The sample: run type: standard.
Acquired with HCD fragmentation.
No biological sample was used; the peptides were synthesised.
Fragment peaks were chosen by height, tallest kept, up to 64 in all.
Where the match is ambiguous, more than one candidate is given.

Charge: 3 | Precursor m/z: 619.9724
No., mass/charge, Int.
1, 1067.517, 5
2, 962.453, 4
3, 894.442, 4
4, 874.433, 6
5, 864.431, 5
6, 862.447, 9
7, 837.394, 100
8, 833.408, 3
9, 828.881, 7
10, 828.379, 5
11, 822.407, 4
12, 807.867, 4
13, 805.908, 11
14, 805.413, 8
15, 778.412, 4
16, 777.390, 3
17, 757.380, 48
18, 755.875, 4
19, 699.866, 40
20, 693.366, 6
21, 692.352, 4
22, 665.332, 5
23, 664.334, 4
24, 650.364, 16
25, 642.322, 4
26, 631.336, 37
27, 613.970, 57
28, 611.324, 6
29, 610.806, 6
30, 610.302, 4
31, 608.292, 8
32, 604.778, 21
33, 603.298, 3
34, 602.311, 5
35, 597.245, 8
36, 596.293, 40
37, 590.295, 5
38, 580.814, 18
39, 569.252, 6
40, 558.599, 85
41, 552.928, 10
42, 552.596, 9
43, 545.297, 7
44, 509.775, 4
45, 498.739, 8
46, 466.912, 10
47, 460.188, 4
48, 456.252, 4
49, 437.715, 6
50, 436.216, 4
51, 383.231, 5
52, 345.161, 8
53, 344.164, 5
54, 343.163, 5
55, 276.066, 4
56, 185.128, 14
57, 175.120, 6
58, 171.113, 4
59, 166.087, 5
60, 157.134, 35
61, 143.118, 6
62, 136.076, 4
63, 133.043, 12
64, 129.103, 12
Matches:
#1 ALC[Carbamidomethyl]DHTAARPDQLSFR, probability 99%
Calculated mass: 1856.8952 Da | Precursor mass error: +0.1 ppm | Matched intensity: 73% | Neutral mass: 1856.895 Da | Order not fixed by the main ion series: P10-D11, Q12-F15
Fragment matches:
133.043 imm C(cam)
157.134 a2
175.120 y1
185.128 b2
276.066 C[Carbamidomethyl]D internal
345.161 b3
460.188 b4
498.739 b9++
509.775 y8++
545.297 y9++
558.599 y14+++
569.252 a5
580.814 y10++
596.293 y15+++
597.245 b5
604.778 b11++
613.970 prec-H2O+++
631.336 y11++
650.364 y5
699.866 y12++
757.380 y13++
828.881 y14-NH3++
837.394 y14++
862.447 y7